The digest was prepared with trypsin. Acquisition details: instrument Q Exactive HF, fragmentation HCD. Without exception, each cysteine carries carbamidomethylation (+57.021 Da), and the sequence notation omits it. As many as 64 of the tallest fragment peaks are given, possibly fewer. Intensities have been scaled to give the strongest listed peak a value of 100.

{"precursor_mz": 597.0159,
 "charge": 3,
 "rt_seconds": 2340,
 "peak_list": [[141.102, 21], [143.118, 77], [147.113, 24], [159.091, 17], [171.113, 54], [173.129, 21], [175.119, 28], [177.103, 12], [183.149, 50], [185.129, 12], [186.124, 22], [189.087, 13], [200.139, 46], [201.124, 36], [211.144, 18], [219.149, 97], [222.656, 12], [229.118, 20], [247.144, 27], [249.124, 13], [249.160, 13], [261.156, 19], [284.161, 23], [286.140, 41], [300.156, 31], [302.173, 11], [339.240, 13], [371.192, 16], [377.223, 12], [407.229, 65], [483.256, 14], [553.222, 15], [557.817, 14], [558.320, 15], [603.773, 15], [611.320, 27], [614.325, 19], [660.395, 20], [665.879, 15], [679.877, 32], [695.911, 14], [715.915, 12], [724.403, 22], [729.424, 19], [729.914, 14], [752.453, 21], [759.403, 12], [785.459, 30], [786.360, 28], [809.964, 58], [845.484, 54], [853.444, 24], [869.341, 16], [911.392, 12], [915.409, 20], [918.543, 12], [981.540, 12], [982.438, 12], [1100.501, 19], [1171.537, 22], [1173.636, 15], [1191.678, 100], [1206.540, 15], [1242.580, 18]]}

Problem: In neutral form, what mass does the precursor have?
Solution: 1788.026 Da. Working: subtract the proton mass 1.00728 from the m/z, then multiply by 3.

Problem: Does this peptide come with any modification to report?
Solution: No, there is none to report.

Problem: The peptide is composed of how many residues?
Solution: Its length is 16 residues.

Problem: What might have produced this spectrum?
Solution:
1. VADLAKPLKELGFPYK 99%

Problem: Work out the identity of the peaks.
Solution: 143.118 is a_2, 147.113 is y_1, 171.113 is b_2, 286.140 is b_3, 300.156 is internal ADL, 339.240 is internal KPL, 371.192 is internal ADLA, 407.229 is y_3, 611.320 is y_5, 660.395 is y_11²⁺, 695.911 is y_12²⁺, 724.403 is y_6, 752.453 is y_13²⁺, 809.964 is y_14²⁺, 845.484 is y_15²⁺, 853.444 is y_7, 981.540 is y_8, 1191.678 is y_10

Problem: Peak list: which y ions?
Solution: y1, y3, y5, y6, y7, y8, y10, y11, y12, y13, y14 and y15.

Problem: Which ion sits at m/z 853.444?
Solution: m/z 853.444 is due to y_7, that is, the last 7 residues (ELGFPYK), charge 1+.